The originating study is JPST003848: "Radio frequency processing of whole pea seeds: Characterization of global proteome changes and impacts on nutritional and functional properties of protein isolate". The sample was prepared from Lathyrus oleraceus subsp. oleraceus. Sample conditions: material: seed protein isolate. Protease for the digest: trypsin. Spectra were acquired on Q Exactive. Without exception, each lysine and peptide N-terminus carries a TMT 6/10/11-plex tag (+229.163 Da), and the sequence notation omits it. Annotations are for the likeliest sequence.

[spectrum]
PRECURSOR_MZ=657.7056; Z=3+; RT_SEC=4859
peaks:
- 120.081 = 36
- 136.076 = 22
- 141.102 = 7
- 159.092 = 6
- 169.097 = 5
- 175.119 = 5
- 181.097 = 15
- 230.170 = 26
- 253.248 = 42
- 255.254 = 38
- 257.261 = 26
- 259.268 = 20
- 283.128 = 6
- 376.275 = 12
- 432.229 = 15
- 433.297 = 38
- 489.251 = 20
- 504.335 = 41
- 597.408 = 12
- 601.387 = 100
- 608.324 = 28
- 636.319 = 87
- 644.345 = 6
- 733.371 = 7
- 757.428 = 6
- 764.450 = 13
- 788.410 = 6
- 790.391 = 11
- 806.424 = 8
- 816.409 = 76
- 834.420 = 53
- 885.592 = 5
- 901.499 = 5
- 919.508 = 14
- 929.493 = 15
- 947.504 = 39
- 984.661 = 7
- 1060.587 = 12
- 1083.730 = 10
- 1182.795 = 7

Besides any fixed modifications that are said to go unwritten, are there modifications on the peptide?
No modifications to list.

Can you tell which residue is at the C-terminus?
Lysine (K)

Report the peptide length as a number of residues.
Peptide length = 14 residues.

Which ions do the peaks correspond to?
376.28 -> y1 +K | 433.30 -> y2 +G | 504.34 -> y3 +A | 601.39 -> y4 +P | 764.45 -> y5 +Y | 432.23 -> b2 +SD | 489.25 -> b3 +G | 636.32 -> b4 +F | 733.37 -> b5 +P | 834.42 -> b6 +T | 947.50 -> b7 +L | 1060.59 -> b8 +L | 816.41 -> b6-H2O | 929.49 -> b7-H2O | 608.32 -> a4 | 806.42 -> a6 | 919.51 -> a7 | 141.10 -> internal-PA-CO | 169.10 -> internal-PA | 120.08 -> immonium F | 136.08 -> immonium Y | 230.17 -> cleaved tag

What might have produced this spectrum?
SDGFPTLLFYPAGK
Assignment confidence: confident

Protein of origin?
Protein disulfide-isomerase (KIW84_076133, A0A9D4VVN5, Pisum sativum), residues 508 to 521.

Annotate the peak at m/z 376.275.
Ion y1 is the peak at m/z 376.275: the last residue (K), charge 1+.

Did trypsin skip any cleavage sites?
Zero.

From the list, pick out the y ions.
y1, y2, y3, y4 and y5.